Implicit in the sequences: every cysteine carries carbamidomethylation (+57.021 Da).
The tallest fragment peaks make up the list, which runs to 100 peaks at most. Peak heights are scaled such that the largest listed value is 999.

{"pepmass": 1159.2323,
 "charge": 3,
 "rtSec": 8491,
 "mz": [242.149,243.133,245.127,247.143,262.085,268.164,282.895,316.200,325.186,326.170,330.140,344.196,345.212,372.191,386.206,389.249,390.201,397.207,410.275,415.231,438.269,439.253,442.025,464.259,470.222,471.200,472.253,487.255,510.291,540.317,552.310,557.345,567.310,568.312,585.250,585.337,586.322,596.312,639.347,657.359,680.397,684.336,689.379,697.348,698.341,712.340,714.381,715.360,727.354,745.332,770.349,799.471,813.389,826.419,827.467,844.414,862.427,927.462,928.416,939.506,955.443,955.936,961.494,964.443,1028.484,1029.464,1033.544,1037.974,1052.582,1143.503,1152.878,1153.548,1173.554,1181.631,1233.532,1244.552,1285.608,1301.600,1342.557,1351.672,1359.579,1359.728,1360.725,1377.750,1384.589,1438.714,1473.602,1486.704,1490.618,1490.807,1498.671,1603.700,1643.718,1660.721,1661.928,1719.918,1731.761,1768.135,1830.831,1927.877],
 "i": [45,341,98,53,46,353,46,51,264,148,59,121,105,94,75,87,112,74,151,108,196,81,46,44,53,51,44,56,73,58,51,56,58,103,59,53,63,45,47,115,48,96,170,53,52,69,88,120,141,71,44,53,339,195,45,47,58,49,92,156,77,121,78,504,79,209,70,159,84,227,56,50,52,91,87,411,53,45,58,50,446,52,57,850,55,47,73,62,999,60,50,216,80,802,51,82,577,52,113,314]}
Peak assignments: 1377.75 is y12, 325.19 is internal NIP, 826.42 is y7, 689.38 is y12++, 939.51 is y8, 326.17 is internal PVE, 727.35 is y6, 344.20 is internal IVM, 715.36 is b7, 345.21 is y3, 1181.63 is y10, 1233.53 is b11-NH3, 1052.58 is y9, 439.25 is internal IPVE, 961.49 is b9, 585.25 is b6-NH3, 330.14 is internal TGGN, 862.43 is b8, 1360.73 is y12-NH3, 697.35 is b7-H2O, 470.22 is b5-H2O, 1359.73 is y12-H2O, 1153.55 is prec-NH3+++, 844.41 is b8-H2O, 596.31 is y5, 464.26 is y4-H2O
Match: VGTTENIFVECQDYTGGNIPVEIIVMNHPTK - probable, 90%
Elemental formula: C152H239N39O50S2
Calculated monoisotopic mass: 3474.6799 Da
Error: -1.4 ppm
Source protein: Complement C3-like (LOC115582848, A0A671YB48)
Stretches of unproven order: V1-I7, E10-I19, P20-V21, N27-H28, P29-K31

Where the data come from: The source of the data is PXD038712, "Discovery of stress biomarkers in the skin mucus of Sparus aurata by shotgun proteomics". The analysed material came from Sparus aurata. The sample: material: skin mucus; treatment: repeated net-handling. The digest was prepared with trypsin. Instrument of acquisition: Q Exactive.